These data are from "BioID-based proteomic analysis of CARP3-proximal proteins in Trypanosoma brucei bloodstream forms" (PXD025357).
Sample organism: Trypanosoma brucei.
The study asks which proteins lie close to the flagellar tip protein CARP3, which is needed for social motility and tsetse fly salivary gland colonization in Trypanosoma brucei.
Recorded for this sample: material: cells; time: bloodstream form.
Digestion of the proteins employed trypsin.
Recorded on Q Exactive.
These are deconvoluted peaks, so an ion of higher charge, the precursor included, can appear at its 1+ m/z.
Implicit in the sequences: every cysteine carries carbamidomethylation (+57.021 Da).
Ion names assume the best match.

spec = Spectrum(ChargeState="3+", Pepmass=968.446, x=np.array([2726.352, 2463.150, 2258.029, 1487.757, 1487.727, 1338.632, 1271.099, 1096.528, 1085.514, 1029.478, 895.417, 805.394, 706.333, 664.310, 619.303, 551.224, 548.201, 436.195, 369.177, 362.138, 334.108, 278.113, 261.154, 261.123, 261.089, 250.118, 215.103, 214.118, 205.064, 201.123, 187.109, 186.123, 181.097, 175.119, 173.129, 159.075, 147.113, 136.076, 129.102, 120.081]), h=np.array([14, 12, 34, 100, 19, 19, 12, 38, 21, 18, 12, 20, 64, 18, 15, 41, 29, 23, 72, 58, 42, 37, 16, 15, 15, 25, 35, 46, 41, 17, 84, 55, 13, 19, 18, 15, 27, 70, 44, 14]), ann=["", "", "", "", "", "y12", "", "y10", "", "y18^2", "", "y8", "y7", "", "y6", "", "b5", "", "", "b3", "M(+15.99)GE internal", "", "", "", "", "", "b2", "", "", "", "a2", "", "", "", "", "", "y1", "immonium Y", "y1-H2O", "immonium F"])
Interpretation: DVM(+15.99)GEVAQLSQFDEELYQVSGDGDKK, 90%
Elemental formula: C123H191N31O48S; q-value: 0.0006; From protein: serine--tRNA ligase (Tb11.02.5020, Q384V4); Species: Trypanosoma brucei